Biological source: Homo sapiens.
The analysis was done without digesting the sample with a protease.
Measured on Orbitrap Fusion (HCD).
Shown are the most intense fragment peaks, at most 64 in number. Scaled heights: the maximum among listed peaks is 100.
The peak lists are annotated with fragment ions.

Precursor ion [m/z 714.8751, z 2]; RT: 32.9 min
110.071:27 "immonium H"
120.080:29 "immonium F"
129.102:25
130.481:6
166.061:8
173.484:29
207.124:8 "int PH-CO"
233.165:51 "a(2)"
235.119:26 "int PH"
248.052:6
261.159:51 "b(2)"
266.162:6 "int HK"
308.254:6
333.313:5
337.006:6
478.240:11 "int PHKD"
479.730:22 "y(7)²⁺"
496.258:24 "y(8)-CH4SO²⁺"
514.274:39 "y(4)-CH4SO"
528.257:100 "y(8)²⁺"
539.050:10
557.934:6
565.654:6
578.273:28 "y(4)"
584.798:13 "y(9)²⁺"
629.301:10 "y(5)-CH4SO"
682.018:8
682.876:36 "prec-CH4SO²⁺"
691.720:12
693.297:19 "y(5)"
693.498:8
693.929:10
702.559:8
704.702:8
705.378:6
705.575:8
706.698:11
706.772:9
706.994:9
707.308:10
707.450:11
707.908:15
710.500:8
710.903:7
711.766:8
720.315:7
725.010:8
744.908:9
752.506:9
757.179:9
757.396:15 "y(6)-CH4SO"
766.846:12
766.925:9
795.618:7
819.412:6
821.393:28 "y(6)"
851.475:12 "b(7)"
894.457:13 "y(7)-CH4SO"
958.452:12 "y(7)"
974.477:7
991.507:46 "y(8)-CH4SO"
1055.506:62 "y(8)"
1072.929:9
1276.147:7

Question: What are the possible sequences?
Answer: FLLPHKDQRQM[Oxidation]
Estimated probability: 0.99

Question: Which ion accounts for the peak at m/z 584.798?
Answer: Assignment for m/z 584.798: y(9)²⁺, i.e. the last 9 residues (LPHKDQRQM), charge 2+.

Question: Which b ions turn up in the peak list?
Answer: b2 and b7.

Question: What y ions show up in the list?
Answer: y4, y5, y6, y7, y8 and y9.